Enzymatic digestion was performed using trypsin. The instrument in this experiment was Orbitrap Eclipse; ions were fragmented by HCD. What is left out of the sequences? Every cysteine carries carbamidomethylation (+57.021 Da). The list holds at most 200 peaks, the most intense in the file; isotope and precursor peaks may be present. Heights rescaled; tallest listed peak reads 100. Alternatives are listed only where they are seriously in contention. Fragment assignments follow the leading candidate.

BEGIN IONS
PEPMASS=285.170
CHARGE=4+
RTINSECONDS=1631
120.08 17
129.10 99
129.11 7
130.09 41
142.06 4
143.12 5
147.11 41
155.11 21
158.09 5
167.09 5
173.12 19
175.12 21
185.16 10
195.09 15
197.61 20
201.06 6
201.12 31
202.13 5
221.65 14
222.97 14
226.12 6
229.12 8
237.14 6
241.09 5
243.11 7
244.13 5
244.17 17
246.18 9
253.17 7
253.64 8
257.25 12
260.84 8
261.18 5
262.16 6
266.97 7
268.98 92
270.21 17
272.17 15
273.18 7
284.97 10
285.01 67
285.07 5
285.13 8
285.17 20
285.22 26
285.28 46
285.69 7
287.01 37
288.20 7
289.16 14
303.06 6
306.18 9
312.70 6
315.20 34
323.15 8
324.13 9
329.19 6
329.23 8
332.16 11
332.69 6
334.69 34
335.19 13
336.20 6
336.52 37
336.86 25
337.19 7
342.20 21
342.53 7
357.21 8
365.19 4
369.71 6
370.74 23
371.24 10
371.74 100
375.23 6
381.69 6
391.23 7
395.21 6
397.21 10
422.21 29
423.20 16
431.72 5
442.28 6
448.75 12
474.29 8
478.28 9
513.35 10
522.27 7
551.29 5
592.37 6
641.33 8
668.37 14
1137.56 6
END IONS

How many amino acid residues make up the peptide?
The peptide has 10 residues.

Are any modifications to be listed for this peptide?
No, nothing to report.

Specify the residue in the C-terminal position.
The residue is lysine (K).

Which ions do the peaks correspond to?
- 129.10: y1-H2O+
- 130.09: y1-NH3+
- 147.11: y1+
- 246.18: y2+
- 285.17: precursor++++
- 306.18: y5++
- 332.69: b6++
- 334.69: y6++
- 335.19: y6++ iso1
- 342.20: y9+++
- 342.53: y9+++ iso1
- 357.21: b3+
- 391.23: y7++
- 397.21: b7++
- 448.75: y8++
- 474.29: y4+
- 668.37: y6+

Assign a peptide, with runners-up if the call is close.
LKDIGHEVVK
Chance of being right: 99%
Not ruled out: none